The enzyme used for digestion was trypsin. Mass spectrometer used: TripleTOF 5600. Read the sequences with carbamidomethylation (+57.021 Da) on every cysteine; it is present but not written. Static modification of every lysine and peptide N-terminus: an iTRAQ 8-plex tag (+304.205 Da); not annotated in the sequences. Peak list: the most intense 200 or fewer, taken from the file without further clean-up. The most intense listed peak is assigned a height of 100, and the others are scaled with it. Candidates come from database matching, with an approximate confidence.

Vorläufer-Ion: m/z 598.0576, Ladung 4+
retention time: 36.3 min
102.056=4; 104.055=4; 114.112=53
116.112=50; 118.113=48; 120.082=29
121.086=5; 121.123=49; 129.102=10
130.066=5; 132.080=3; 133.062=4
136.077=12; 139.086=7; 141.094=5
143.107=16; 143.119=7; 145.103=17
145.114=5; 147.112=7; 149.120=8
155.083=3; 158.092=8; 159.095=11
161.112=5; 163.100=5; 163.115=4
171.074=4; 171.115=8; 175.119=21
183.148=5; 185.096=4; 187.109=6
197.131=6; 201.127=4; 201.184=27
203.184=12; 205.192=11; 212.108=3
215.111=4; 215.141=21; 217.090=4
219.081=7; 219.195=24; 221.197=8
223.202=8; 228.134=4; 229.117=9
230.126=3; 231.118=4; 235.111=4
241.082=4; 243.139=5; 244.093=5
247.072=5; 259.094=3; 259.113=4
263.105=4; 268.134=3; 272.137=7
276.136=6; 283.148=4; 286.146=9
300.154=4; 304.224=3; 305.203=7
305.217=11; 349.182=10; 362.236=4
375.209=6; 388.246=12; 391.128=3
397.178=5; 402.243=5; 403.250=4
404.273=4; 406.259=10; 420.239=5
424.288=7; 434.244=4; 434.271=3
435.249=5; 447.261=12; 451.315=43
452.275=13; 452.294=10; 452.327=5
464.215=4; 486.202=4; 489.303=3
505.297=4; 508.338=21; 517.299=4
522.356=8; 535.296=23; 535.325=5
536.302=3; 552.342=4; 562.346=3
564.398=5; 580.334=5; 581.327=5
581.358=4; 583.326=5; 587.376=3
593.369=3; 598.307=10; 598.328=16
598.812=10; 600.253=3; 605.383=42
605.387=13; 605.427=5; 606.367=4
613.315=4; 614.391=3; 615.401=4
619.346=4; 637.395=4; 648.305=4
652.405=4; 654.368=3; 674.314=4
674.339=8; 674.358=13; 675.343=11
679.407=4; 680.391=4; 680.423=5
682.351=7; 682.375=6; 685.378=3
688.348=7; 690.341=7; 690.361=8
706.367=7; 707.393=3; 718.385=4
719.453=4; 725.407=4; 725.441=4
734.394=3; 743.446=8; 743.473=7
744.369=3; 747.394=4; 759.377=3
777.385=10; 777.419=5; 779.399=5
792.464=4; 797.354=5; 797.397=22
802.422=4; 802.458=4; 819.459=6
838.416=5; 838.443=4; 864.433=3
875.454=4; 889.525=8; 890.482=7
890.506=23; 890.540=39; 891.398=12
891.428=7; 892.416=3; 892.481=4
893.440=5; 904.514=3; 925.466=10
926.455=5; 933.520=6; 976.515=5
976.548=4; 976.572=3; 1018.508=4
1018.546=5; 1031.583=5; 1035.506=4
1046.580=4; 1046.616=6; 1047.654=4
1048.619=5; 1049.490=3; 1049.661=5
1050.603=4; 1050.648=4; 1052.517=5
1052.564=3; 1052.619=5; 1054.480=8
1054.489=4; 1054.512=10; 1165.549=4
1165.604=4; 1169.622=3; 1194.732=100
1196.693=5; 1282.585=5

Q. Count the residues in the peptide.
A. Length: 16 residues.

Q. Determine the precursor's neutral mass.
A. A neutral mass of 2388.201 Da follows from (m/z − 1.00728) × 4.

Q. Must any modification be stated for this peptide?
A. No, none.

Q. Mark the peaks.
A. M immonium 104.06; reporter 114.11; reporter 116.11; reporter 118.11; b1 406.26; y1 451.32; y2 508.34; b2-H2O 517.30; b2 535.30; b2 isotope 536.30; y3-H2O 587.38; y3 605.39; a3 654.37; b3 682.38; b4-H2O 779.40; b4 797.40; b5 925.47; y7 976.57; b6 1054.51; b8 1282.59

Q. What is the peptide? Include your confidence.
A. TEFDQEIDMGSLNPGK
Confidence in the match: 0.99

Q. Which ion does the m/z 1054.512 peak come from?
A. The peak at m/z 1054.512 comes from b6, that is, the first 6 residues (TEFDQE), charge 1+.

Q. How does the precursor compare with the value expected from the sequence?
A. Error in ppm: -3.3 (calculated m/z 598.0596).